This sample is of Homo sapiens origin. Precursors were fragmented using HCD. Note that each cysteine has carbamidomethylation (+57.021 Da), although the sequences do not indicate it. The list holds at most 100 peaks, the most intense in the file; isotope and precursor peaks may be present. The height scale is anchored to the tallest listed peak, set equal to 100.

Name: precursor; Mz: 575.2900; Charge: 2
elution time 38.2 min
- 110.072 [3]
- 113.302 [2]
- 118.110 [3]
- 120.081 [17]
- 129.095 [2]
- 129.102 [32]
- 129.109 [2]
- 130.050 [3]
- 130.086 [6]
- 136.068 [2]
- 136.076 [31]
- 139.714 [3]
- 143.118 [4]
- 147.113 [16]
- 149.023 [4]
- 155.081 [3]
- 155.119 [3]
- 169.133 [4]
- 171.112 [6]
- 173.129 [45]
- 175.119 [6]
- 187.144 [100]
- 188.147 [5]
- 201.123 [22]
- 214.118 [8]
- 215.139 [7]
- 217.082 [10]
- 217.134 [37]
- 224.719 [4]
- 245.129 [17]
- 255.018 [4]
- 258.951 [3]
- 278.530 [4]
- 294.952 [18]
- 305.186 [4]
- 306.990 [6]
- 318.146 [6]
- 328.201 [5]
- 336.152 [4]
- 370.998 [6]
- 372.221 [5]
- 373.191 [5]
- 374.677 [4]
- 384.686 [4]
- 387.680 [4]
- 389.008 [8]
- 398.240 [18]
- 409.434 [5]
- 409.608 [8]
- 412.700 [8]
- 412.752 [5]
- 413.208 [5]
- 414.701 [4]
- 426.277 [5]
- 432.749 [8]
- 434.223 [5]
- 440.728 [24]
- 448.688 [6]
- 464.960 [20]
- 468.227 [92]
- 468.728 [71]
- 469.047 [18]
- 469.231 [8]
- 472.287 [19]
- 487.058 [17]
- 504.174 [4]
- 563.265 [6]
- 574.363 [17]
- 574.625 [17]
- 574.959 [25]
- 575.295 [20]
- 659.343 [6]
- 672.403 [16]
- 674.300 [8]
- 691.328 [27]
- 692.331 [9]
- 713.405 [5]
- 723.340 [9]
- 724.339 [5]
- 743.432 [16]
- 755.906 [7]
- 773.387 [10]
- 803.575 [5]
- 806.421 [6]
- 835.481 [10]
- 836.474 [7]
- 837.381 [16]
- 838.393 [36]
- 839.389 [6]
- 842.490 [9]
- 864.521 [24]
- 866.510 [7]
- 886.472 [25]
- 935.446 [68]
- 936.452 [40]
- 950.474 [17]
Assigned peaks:
147.113 → y1
434.223 → y4
563.265 → y5
691.328 → y6
838.393 → y7
935.446 → y8
468.227 → y8 2+
215.139 → b2
129.102 → y1-H2O
130.086 → y1-NH3
674.300 → y6-NH3
187.144 → a2
575.295 → parent 2+
120.081 → immonium F
188.147 → a2 M+1
468.728 → y8 2+ M+1
469.231 → y8 2+ M+2
692.331 → y6 M+1
839.389 → y7 M+1
936.452 → y8 M+1
Putative peptide: TIPFQEEGTK
Match probability: 0.90
Modified residues: none; Chemical formula: C51H80N12O18; Theoretical neutral mass: 1148.5714 Da; Error: -5.1 ppm; Cleavages seen: 6 of 9; From protein: Connector enhancer of kinase suppressor of ras 3 (CNKSR3, Q6P9H4); Neutral mass: 1148.565 Da; Order not shown by the fragments: T1-I2, E7-T9